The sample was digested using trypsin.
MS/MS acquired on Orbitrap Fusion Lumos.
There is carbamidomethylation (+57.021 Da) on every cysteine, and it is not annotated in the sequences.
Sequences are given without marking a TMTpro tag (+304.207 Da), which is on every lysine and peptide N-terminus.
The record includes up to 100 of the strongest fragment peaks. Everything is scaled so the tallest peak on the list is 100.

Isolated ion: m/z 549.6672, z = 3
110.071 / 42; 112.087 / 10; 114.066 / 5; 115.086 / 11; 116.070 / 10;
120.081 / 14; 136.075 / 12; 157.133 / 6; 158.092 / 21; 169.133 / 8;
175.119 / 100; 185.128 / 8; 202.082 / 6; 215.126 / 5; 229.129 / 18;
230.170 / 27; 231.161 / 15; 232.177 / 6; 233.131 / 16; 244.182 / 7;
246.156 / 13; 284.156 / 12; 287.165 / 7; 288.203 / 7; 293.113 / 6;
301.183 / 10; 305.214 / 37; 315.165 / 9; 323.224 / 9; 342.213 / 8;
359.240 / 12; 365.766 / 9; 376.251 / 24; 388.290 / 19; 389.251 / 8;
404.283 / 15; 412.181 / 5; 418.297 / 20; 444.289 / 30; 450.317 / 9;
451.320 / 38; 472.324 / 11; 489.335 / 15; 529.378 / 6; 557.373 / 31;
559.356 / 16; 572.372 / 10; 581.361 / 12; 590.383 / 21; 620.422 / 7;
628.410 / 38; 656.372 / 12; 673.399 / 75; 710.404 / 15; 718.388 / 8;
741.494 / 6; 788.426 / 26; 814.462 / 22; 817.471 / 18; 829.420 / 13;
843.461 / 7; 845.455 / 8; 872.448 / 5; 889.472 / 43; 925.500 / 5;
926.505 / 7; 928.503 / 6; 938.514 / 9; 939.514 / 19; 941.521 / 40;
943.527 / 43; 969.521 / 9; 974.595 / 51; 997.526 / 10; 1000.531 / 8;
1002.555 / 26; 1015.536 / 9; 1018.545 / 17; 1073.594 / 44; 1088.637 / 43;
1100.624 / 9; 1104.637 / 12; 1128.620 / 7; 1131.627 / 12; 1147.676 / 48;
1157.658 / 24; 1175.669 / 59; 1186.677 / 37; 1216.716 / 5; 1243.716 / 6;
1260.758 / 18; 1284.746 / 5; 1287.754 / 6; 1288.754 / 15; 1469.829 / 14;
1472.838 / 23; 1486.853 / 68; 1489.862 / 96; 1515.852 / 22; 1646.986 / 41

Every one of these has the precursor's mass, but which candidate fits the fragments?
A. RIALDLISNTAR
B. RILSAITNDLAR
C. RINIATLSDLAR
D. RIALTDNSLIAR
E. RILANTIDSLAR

The answer is RIALTDNSLIAR, option D.

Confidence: very strong, 99%
Peak identities: imm. R-17 at 112.087 | y1-17 at 158.092 | y1 at 175.119 | y2-17 at 229.129 | b1^2+ at 231.161 | y2 at 246.156 | cleaved tag at 305.214 | int(NSL) at 315.165 | b3^2+ at 323.224 | y3-17 at 342.213 | y3 at 359.240 | y4 at 472.324 | b2-17 at 557.373 | y5 at 559.356 | b3-17 at 628.410 | y6-17 at 656.372 | y6 at 673.399 | b4-17 at 741.494 | y7 at 788.426 | y8-17 at 872.448 | y8 at 889.472 | b6 at 974.595 | y9 at 1002.555 | y10 at 1073.594 | b7 at 1088.637 | a8 at 1147.676 | b8-18 at 1157.658 | b8 at 1175.669 | y11 at 1186.677 | a9 at 1260.758 | b9 at 1288.754 | precursor at 1646.986